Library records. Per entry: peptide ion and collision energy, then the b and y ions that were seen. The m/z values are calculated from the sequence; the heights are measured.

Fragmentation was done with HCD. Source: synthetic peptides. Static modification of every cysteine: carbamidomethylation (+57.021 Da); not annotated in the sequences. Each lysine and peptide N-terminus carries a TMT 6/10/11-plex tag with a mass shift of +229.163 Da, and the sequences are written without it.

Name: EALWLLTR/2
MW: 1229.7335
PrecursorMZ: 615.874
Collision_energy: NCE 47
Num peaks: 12
175.119 609 y1
276.167 110 y2
359.213 390 b1
389.251 70 y3
430.250 599 b2
502.335 60 y4
543.334 999 b3
688.414 70 y5
729.413 420 b4
801.498 40 y6
842.497 110 b5
872.535 100 y7

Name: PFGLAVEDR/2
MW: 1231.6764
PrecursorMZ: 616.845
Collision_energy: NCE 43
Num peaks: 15
175.119 999 y1
290.146 460 y2
327.223 20 b1
419.188 40 y3
474.291 80 b2
518.257 40 y4
531.313 260 b3
589.294 50 y5
644.397 290 b4
702.378 20 y6
715.434 280 b5
759.400 60 y7
814.502 50 b6
906.468 40 y8
943.545 20 b7

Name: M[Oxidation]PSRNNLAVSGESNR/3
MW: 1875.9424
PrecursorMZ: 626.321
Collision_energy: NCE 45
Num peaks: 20
175.119 899 y1
289.162 110 y2
376.194 699 y3
377.206 230 b1
473.242 70 b6^2
505.237 70 y4
561.290 30 b3
562.258 340 y5
565.303 50 b8^2
649.290 999 y6
658.837 160 y12^2
686.864 50 b11^2
702.353 60 y13^2
748.358 629 y7
750.879 440 y14^2
751.385 400 b12^2
819.396 989 y8
932.480 240 y9
1046.522 220 y10
1160.565 280 y11

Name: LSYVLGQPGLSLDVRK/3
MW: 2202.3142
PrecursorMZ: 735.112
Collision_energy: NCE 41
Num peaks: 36
266.692 30 y2^2
316.226 999 y3^2
343.254 390 b1
373.740 30 y4^2
376.276 450 y1
430.286 420 b2
473.798 30 y6^2
530.340 20 y7^2
532.377 40 y2
558.851 10 y8^2
593.350 699 b3
607.377 400 y9^2
631.445 589 y3
671.406 30 y10^2
692.418 849 b4
699.917 90 y11^2
746.472 50 y4
756.459 100 y12^2
805.502 310 b5
805.993 50 y13^2
859.556 30 y5
862.524 290 b6
887.525 30 y14^2
914.530 20 b15^2
931.041 50 y15^2
946.588 100 y6
990.582 240 b7
1059.672 60 y7
1116.694 70 y8
1144.656 20 b9
1213.747 430 y9
1341.805 20 y10
1398.827 150 y11
1511.911 70 y12
1572.883 20 b13
1610.979 20 y13

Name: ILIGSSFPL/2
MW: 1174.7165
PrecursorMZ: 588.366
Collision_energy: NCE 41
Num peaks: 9
229.155 999 y2
343.254 280 b1
376.223 10 y3
456.338 430 b2
569.422 230 b3
626.444 160 b4
713.476 220 b5
800.508 180 b6
947.576 10 b7

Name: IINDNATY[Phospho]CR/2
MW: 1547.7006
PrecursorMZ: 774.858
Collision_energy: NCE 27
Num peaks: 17
175.119 420 y1
335.150 90 y2
343.254 739 b1
456.338 330 b2
570.381 110 b3
578.179 80 y3
679.227 120 y4
685.408 999 b4
750.264 120 y5
799.451 110 b5
864.307 879 y6
870.488 130 b6
971.536 90 b7
979.334 140 y7
1093.377 280 y8
1206.461 420 y9
1214.566 100 b8